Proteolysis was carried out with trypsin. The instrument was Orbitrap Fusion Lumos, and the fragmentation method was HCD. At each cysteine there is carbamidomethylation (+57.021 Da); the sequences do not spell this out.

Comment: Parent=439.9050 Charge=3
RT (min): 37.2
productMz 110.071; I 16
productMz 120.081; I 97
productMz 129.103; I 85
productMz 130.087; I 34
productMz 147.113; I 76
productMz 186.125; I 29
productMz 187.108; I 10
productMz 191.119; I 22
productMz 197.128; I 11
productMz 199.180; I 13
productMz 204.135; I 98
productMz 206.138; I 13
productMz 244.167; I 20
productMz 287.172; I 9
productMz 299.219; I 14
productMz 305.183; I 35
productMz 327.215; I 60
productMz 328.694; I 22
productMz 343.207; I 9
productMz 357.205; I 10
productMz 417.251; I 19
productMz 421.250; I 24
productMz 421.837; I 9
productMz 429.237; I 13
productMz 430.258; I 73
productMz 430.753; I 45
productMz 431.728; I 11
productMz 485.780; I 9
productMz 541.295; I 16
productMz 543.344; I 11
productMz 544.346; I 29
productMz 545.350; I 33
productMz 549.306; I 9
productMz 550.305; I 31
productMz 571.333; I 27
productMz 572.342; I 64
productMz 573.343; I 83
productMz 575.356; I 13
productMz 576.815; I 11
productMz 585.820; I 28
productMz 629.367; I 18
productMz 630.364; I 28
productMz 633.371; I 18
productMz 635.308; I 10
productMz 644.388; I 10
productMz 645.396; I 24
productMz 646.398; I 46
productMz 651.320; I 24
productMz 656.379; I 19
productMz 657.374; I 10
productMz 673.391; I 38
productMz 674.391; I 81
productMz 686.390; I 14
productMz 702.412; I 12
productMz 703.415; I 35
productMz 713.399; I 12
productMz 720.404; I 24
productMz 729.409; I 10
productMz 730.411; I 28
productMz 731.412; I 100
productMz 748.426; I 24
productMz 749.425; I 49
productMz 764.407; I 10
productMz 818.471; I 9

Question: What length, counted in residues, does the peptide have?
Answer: Peptide length = 11 residues.

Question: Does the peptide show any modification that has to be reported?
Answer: Modifications to report: none.

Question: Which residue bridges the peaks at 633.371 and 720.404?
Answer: The observed gap, 87.033, agrees with the residue mass of serine (S), 87.032.

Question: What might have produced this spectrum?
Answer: FAELHSPNKFK 0.99

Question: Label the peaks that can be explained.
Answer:
110.071: imm(H)
120.081: imm(F)
129.103: y1-H2O
130.087: y1-NH3
147.113: y1
191.119: a2
429.237: y7++
485.780: y8++
541.295: y9-H2O++
550.305: y9++
576.815: y10-H2O++
585.820: y10++
633.371: y5
720.404: y6

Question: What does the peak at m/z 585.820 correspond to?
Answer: Peak m/z 585.820 -> y10++: the last 10 residues (AELHSPNKFK), charge 2+.

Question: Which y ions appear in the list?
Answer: y1, y5, y6, y7, y8, y9 and y10.

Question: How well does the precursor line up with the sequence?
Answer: Referenced to the computed m/z of 439.9032, the error is +4.1 ppm.